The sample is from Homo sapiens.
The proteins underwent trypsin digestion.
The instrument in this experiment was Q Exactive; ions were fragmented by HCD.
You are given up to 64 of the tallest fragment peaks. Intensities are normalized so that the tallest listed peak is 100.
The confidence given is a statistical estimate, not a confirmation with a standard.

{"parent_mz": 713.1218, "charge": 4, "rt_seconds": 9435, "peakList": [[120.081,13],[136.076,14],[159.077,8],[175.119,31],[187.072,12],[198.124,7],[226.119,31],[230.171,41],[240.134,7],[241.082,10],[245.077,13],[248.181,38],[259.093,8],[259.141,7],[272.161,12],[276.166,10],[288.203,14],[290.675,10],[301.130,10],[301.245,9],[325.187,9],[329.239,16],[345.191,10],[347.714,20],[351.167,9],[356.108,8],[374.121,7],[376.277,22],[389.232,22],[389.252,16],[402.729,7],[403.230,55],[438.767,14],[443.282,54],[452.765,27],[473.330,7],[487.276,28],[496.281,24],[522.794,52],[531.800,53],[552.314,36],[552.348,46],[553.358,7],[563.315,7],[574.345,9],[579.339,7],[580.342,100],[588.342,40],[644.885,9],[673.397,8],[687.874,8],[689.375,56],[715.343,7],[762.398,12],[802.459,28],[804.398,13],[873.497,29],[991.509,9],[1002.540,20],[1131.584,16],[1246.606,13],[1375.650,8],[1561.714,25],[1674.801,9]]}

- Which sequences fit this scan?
  (tmt)-VNHPQVSALLGEEDEEALHYLTR - high

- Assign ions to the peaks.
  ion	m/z
y1	175.119
y2	276.166
y3	389.252
y4	552.314
y5	689.375
y5^2	345.191
y6	802.459
y7	873.497
y8	1002.540
y9	1131.584
y10	1246.606
y11	1375.650
y13	1561.714
y14	1674.801
b1	329.239
b2	443.282
b3	580.342
b3^2	290.675
b5^2	403.230
b6^2	452.765
b7^2	496.281
b8^2	531.800
b9^2	588.342
b10^2	644.885
b11^2	673.397
y2-17	259.141
b3-17	563.315
b7-18^2	487.276
b8-18^2	522.794
b9-18^2	579.339
a1	301.245
a3	552.348
internal SA	159.077
internal GE	187.072
internal PQ-28	198.124
internal PQ	226.119
internal EE-18	241.082
internal ED	245.077
internal EE	259.093
internal SAL	272.161
internal HY	301.130
internal PQV	325.187
internal EED-18	356.108
internal EED	374.121
immonium Y	136.076
intact tag	230.171

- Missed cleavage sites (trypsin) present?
  None.

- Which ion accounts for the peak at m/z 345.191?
  Ion y5^2 is the peak at m/z 345.191: the last 5 residues (HYLTR), charge 2+.